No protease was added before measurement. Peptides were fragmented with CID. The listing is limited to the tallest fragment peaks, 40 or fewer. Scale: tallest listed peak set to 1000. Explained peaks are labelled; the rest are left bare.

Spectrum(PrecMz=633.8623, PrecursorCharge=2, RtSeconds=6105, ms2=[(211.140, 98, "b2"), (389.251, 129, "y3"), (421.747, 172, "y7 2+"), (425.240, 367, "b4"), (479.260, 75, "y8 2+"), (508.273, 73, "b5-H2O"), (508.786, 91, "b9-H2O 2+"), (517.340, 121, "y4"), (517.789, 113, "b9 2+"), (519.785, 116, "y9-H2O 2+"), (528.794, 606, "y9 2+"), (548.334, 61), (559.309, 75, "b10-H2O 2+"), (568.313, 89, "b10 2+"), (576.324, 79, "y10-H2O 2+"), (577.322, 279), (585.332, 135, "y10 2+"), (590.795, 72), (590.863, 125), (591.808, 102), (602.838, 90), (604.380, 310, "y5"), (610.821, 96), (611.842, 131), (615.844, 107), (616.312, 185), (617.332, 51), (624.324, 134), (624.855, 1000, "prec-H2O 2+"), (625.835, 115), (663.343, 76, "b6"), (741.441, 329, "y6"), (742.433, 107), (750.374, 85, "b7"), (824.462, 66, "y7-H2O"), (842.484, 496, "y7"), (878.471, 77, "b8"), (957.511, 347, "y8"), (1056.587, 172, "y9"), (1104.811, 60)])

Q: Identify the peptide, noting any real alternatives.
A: PLVDTHSKRTL
Confidence in the match: 99%

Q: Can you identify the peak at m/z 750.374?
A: That's b7 at m/z 750.374, in other words the first 7 residues (PLVDTHS), charge 1+.

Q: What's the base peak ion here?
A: m/z 624.855 is due to prec-H2O 2+, that is, the whole peptide after loss of water.